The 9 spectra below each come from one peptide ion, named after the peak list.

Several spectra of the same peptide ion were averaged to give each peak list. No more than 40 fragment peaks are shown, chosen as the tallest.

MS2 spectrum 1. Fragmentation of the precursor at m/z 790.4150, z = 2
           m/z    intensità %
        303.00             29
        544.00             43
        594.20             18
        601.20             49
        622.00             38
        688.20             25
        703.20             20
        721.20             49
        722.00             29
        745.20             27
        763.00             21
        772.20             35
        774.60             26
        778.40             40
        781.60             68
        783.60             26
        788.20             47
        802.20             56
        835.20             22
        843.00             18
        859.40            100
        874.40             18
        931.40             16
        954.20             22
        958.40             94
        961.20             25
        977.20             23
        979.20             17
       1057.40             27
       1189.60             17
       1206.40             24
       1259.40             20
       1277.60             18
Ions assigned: y11 at 859.40, y12 at 958.40, precursor-H2O++ at 781.60, y10 at 802.20, b6 at 721.20, y7 at 601.20, y6 at 544.00, b7 at 778.40, b5 at 622.00, y3 at 303.00, y13 at 1057.40, y9 at 745.20, y8 at 688.20, b13 at 1206.40, b8 at 835.20, b6-H2O at 703.20, b14-H2O at 1259.40, b9-H2O at 874.40, b14 at 1277.60, a5 at 594.20, b10 at 979.20
Suggested sequence: FDFLVVGGGSGGLAGAR (prob. 0.99)
Modified residues: none
Elemental formula: C71H110N20O21
Theoretical neutral mass: 1578.8154 Da
Intensity explained: 72%

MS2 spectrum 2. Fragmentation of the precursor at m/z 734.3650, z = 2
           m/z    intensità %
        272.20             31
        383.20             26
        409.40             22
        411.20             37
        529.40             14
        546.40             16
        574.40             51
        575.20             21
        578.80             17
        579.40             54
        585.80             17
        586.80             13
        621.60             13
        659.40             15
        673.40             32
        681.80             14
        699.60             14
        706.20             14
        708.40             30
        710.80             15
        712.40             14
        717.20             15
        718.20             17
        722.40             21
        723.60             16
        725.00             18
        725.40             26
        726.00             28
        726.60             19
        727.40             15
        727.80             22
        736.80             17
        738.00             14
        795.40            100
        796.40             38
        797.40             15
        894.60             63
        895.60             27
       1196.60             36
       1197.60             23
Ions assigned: y7 at 795.40, y8 at 894.60, y5 at 579.40, b5 at 574.40, y7 isotope at 796.40, b4 at 411.20, b11 at 1196.60, b6 at 673.40, y2 at 272.20, y6 at 708.40, y8 isotope at 895.60, precursor-H2O++ at 725.40, a4 at 383.20, b11 isotope at 1197.60, y3 at 409.40, y10++ at 585.80, a5 at 546.40, y9++ at 529.40
Suggested sequence: Q[Gln->pyro-Glu]ADLYVSEGLHPR (prob. 0.99)
Modified residues: cyclisation to pyroglutamate on Q1
Elemental formula: C65H98N18O21
Theoretical neutral mass: 1466.7154 Da
Intensity explained: 64%

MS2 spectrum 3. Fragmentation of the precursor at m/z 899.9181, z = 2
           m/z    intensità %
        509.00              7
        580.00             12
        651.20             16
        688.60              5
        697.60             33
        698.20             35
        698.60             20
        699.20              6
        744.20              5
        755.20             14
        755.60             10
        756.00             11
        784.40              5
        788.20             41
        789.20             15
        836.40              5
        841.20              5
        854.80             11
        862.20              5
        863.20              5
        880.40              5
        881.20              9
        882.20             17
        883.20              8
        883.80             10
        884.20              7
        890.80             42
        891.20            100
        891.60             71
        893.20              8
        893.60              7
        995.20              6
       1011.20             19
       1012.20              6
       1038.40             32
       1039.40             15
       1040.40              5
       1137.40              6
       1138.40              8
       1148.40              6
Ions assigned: precursor-H2O++ at 891.20, precursor-NH3++ at 891.60, y7 at 788.20, y13++ at 698.20, y9 at 1038.40, b9 at 1011.20, y6 at 651.20, y9 isotope at 1039.40, y7 isotope at 789.20, y14++ at 755.20, y5 at 580.00, y4 at 509.00, y10 at 1137.40, b9 isotope at 1012.20, b10 at 1148.40
Suggested sequence: C[Carbamidomethyl]EDGSLVHIHAANYGR (prob. 0.99)
Modified residues: carbamidomethylation on C1
Elemental formula: C75H115N25O25S
Theoretical neutral mass: 1797.8217 Da
Intensity explained: 60%

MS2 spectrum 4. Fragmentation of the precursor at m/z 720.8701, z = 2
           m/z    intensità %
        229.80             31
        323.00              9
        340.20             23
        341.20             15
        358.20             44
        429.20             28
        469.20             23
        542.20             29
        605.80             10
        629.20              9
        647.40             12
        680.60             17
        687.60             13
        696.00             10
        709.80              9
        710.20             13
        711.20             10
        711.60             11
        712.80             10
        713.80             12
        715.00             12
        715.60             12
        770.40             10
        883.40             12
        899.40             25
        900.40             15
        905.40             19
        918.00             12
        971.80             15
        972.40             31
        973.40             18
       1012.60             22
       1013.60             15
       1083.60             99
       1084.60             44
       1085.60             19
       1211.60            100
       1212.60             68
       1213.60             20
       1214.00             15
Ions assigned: b11 at 1211.60, b10 at 1083.60, b11 isotope at 1212.60, y3 at 358.20, b10 isotope at 1084.60, y2 at 229.80, y9 at 972.40, y5 at 542.20, y4 at 429.20, b8 at 899.40, b4 at 469.20, y3-H2O at 340.20, b9 at 1012.60, y9 isotope at 973.40, b9 isotope at 1013.60, b8 isotope at 900.40, y7 at 770.40
Suggested sequence: NQIISDDILAQPN (prob. 0.99)
Modified residues: none
Elemental formula: C61H101N17O23
Theoretical neutral mass: 1439.7256 Da
Intensity explained: 68%

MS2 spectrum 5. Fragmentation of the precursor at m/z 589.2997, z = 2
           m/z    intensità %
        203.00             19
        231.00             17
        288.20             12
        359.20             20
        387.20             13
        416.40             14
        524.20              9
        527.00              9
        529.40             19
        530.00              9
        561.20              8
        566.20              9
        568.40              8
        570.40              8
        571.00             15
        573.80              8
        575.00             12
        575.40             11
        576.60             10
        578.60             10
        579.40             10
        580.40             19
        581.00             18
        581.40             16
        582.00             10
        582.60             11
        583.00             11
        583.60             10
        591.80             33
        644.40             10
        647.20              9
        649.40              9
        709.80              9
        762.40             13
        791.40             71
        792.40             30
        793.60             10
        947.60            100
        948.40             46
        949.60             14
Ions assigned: y9 at 947.60, y7 at 791.40, y9 isotope at 948.40, y7 isotope at 792.40, y3 at 359.20, y5 at 529.40, precursor-H2O++ at 580.40, b2 at 231.00, b7 at 762.40, b4 at 387.20, b3 at 288.20, y6 at 644.40, b6 at 649.40
Suggested sequence: MVGVFDIGPDK (prob. 0.99)
Modified residues: none
Elemental formula: C53H84N12O16S
Theoretical neutral mass: 1176.5849 Da
Intensity explained: 54%

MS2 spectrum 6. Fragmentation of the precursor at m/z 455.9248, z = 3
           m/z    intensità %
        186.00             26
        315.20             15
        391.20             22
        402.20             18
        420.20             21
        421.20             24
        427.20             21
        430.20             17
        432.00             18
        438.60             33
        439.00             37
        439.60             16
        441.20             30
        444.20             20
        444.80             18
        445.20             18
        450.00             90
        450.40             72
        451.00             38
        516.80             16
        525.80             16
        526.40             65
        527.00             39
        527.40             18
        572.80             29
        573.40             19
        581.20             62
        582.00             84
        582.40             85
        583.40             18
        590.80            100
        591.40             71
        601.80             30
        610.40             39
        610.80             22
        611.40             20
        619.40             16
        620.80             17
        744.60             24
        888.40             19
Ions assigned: y11++ at 590.80, precursor-H2O+++ at 450.00, y10++ at 526.40, b12++ at 610.40, y8++ at 441.20, b2 at 186.00, y7 at 744.60, b3 at 315.20
Suggested sequence: GKEGIHGGQLNKK (prob. 0.90)
Modified residues: none
Elemental formula: C58H100N20O18
Theoretical neutral mass: 1364.7524 Da
Intensity explained: 29%

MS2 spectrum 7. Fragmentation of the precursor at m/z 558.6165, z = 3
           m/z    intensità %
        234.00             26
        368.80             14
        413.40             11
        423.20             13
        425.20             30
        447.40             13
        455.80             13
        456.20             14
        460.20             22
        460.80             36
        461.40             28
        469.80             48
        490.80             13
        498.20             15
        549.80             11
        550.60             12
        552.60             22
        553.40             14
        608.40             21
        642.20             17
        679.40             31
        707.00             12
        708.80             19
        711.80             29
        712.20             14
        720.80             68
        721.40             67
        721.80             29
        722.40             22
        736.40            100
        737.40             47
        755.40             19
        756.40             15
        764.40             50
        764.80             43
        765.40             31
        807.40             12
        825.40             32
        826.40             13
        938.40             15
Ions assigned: y7 at 736.40, b14++ at 720.80, b15++ at 764.40, b9++ at 469.80, y7 isotope at 737.40, b9-H2O++ at 460.80, b8 at 825.40, y6 at 679.40, y8++ at 425.20, y13++ or b14-H2O++ at 711.80, y4 at 461.40, y2 or b3-H2O at 234.00, y5 at 608.40, b15-H2O++ at 755.40, b10++ at 498.20, b9 at 938.40, y7++ at 368.80, b8 isotope at 826.40, y9++ at 490.80, b8-H2O at 807.40, b8++ at 413.40
Suggested sequence: GGHIDLTMLGAM[Oxidation]QVSK (prob. 0.99)
Modified residues: oxidation on M12
Elemental formula: C70H120N20O23S2
Theoretical neutral mass: 1672.8277 Da
Intensity explained: 62%

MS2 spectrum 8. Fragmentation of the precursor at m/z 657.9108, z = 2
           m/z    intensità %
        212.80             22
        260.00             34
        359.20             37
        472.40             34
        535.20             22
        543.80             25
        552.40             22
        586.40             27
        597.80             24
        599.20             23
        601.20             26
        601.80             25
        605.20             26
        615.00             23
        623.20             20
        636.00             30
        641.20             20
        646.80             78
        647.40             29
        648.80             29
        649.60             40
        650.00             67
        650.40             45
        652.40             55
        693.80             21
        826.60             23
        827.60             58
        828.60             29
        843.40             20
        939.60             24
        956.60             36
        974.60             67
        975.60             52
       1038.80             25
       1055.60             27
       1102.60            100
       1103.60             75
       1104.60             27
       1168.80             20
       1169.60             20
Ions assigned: y10 at 1102.60, y10 isotope at 1103.60, y8 at 974.60, y7 at 827.60, y8 isotope at 975.60, y3 at 359.20, b9 at 956.60, y4 at 472.40, y2 at 260.00, precursor-H2O++ at 648.80, y7 isotope at 828.60, b10 at 1055.60, b9-NH3 at 939.60, b8 at 843.40, b11 at 1168.80
Suggested sequence: IVGAFNQILVIK (prob. 0.99)
Modified residues: none
Elemental formula: C63H107N15O15
Theoretical neutral mass: 1313.8071 Da
Intensity explained: 46%

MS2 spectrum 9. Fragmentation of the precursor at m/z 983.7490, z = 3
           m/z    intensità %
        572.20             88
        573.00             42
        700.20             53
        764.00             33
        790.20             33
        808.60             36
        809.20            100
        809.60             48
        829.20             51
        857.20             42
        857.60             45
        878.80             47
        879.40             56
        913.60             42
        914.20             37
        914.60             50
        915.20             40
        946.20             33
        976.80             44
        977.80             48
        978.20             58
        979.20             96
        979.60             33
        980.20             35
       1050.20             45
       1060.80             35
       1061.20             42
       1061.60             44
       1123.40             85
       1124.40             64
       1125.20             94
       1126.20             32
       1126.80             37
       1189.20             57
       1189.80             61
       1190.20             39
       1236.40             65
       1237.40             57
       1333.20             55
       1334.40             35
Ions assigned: y12++ at 809.20, b16++ at 979.20, b18++ at 1125.20, y4 at 572.20, y8 at 1123.40, y9 at 1236.40, y8 isotope at 1124.40, b19++ at 1189.80, y5 at 700.20, y6 at 829.20, precursor-H2O+++ at 977.80, y16++ at 1050.20, b14++ at 857.20, b15++ at 913.60, b17++ at 1060.80, b13++ at 764.00, y22+++ at 946.20
Suggested sequence: ISDC[Carbamidomethyl]QSC[Carbamidomethyl]HVMDGHWLMYEQPHYR (prob. 0.90)
Modified residues: carbamidomethylation on C4 and carbamidomethylation on C7
Elemental formula: C126H181N37O38S4
Theoretical neutral mass: 2948.2251 Da
Intensity explained: 51%

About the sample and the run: The biological material was derived from Danio rerio. Fragmentation method: CID. MS2 resolution: low (0.5 m/z tolerance).